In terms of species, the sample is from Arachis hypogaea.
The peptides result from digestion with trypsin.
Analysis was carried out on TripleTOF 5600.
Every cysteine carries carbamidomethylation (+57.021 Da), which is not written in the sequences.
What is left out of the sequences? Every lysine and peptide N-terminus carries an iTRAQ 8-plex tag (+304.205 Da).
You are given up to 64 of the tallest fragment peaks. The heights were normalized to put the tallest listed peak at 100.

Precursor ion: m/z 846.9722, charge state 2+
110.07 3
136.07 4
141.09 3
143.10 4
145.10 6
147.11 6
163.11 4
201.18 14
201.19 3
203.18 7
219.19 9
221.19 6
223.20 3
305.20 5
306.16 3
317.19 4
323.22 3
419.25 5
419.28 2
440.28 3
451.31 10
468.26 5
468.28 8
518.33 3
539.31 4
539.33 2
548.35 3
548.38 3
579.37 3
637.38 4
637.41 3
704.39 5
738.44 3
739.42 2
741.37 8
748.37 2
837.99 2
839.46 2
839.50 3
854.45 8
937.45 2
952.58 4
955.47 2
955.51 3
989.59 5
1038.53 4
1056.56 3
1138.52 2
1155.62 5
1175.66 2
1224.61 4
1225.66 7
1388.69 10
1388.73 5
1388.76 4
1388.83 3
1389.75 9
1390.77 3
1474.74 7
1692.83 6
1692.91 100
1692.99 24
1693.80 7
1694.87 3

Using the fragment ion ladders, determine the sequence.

Precursor neutral mass is 1691.930 Da (m/z 846.9722, charge state 2+).

Here is the y series, read from the C-terminus and starting from water plus a proton (19.018):
y1 451.31: +432.29 = K(+304.21)
y3 738.44: +287.13 = a mass that would fit M + R, or T + W
y4 839.50: +101.06 = T
y5 952.58: +113.08 = L/I
y? 1225.66: +273.08 = a gap (residues unknown)
From the last y ion to the whole peptide (MH+): 467.28 = Y with the terminal +304.21

b series, N-terminal end first, starting from the mass of a proton (1.007):
b1 468.28: +467.27 = Y with the terminal +304.21
b2 539.31: +71.03 = A
b4 741.37: +202.06 = a mass that would fit A + M, or D + S
b5 854.45: +113.08 = L/I
b6 955.51: +101.06 = T
b7 1056.56: +101.05 = T
Gap between the last b ion and the whole peptide (MH+, less water): 618.37 = a mass that would fit K(+304.21) + W

Joining the ladders at b 1056.56 and y 451.31: 186.07 = W

Reading, N- to C-terminus: YA[202.06]LTTWK (unresolved stretches are given as masses). L is written for L/I.

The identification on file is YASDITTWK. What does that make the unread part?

202.06 = SD (calculated 202.059)
The peptide's calculated mass is 1691.934 Da.

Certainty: 99%
Fragment ions: 451.31 y1, 468.28 b1, 741.37 b4, 854.45 b5, 1225.66 y8, 539.31 b2, 1038.53 b7-H2O, 1224.61 b8-H2O, 136.07 immonium Y, 952.58 y5, 738.44 y3, 955.51 b6, 1056.56 b7, 440.28 a1, 839.50 y4, 837.99 prec-H2O^2